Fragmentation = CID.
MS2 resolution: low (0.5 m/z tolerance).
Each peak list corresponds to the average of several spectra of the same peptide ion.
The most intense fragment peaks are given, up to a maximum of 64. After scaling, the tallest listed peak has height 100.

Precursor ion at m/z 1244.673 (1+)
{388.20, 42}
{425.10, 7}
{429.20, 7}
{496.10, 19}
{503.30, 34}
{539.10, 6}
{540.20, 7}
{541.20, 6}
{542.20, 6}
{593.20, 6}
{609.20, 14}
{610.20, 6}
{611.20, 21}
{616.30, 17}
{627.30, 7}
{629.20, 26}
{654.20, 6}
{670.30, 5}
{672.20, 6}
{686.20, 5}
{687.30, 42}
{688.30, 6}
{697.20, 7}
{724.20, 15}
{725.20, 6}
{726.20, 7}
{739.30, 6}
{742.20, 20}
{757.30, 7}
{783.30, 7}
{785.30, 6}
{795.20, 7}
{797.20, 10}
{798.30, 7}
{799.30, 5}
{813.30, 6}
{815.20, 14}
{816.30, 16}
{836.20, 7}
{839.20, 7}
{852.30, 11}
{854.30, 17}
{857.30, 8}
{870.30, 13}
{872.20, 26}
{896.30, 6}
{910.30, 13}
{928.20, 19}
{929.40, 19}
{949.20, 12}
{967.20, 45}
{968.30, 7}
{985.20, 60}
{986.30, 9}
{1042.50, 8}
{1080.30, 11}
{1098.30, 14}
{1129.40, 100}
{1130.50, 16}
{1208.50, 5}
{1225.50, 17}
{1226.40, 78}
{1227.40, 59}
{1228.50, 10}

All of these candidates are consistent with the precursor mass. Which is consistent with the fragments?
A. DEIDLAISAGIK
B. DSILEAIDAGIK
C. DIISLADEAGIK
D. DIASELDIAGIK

DSILEAIDAGIK, listed as B. Tally of matched b and y ions: 6 for A, 15 for B, 9 for C and 8 for D.

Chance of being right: 99%
Annotation: [(388.20, "y4"), (503.30, "y5"), (611.20, "b6-H2O"), (616.30, "y6"), (629.20, "b6"), (687.30, "y7"), (688.30, "y7+i"), (724.20, "b7-H2O"), (725.20, "b7-H2O+i"), (742.20, "b7"), (816.30, "y8"), (910.30, "b9-H2O"), (928.20, "b9"), (929.40, "y9"), (967.20, "b10-H2O"), (968.30, "b10-H2O+i"), (985.20, "b10"), (986.30, "b10+i"), (1080.30, "b11-H2O"), (1098.30, "b11"), (1129.40, "y11"), (1130.50, "y11+i"), (1226.40, "prec-H2O")]